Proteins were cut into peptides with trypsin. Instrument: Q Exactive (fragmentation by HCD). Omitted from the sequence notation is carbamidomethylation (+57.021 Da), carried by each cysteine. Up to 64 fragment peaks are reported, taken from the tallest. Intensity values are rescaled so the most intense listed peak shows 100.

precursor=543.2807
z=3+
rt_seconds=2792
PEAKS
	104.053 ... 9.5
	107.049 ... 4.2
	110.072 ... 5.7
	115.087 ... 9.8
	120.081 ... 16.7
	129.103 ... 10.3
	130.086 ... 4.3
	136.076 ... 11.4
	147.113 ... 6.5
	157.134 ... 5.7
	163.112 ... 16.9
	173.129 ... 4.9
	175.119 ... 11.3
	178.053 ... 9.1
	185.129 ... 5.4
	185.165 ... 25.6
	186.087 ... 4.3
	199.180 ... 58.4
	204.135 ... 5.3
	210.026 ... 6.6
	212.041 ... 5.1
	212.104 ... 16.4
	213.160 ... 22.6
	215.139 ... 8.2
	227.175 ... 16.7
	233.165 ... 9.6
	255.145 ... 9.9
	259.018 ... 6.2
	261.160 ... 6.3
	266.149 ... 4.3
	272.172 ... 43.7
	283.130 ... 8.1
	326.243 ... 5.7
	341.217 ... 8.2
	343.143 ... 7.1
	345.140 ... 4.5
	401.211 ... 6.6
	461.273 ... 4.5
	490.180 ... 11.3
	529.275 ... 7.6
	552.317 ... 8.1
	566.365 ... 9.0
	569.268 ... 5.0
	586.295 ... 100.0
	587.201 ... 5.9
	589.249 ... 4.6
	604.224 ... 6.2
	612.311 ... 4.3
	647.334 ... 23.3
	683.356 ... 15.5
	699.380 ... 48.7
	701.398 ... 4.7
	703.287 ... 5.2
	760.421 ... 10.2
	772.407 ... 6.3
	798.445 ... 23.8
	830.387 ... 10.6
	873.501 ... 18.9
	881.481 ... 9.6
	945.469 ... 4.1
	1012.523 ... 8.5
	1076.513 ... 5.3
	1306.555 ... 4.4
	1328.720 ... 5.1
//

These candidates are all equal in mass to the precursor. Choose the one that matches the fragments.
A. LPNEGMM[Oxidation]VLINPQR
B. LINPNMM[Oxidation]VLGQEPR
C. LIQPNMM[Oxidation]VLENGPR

B, that is, LINPNMM[Oxidation]VLGQEPR.

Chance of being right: 0.98
Assigned peaks: {"104.053": "imm(M)", "175.119": "y1", "186.087": "int(GQ)", "199.180": "a2", "212.104": "int(NP)", "227.175": "b2", "255.145": "y2-NH3", "272.172": "y2", "341.217": "b3", "343.143": "int(PNM)", "401.211": "y3", "490.180": "int(PNMM[Oxidation])", "529.275": "y4", "552.317": "b5", "569.268": "y5-NH3", "586.295": "y5", "589.249": "int(PNMM[Oxidation]V)", "683.356": "b6", "699.380": "y6", "798.445": "y7", "830.387": "b7", "881.481": "y8-CH4SO", "945.469": "y8", "1012.523": "y9-CH4SO", "1076.513": "y9"}
Likely interfering peptide: LVLLGESAVGK, charge 2, m/z 543.33; its peaks: y1 147.113, y2 204.135, b2 213.160, b3 326.243, y5 461.273, y7 647.334, y8 760.421, y9 873.501